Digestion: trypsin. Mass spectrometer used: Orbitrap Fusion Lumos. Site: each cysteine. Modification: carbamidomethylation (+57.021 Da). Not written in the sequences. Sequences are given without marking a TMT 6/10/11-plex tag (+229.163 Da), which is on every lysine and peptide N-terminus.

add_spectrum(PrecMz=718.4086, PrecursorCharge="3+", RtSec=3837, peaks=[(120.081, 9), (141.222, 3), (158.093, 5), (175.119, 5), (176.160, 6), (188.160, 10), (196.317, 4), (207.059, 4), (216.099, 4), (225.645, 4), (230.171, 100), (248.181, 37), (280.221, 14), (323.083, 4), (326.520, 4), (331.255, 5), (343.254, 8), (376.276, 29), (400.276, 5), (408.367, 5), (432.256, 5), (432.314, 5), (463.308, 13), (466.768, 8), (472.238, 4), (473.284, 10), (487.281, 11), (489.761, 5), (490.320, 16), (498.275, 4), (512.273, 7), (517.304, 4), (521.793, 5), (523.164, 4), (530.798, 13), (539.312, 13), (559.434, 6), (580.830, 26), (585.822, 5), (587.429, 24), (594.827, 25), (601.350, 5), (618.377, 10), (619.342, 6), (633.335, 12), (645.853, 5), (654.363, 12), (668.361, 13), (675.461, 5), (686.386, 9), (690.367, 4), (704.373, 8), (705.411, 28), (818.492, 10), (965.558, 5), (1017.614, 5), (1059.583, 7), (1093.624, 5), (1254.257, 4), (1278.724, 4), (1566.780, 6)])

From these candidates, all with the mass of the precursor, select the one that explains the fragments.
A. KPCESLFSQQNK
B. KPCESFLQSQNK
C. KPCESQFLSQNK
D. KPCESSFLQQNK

Choice C (KPCESQFLSQNK). How many b and y ions does each candidate match? 8 for A, 9 for B, 13 for C and 8 for D.

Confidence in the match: secure
Assignments: 376.276 is y1, 490.320 is y2, 618.377 is y3, 705.411 is y4, 818.492 is y5, 965.558 is y6, 1093.624 is y7, 1566.780 is y11, 587.429 is b1, 487.281 is b4^2, 530.798 is b5^2, 594.827 is b6^2, 668.361 is b7^2, 601.350 is y3-17, 521.793 is b5-18^2, 585.822 is b6-18^2, 559.434 is a1, 120.081 is imm F, 230.171 is tag ion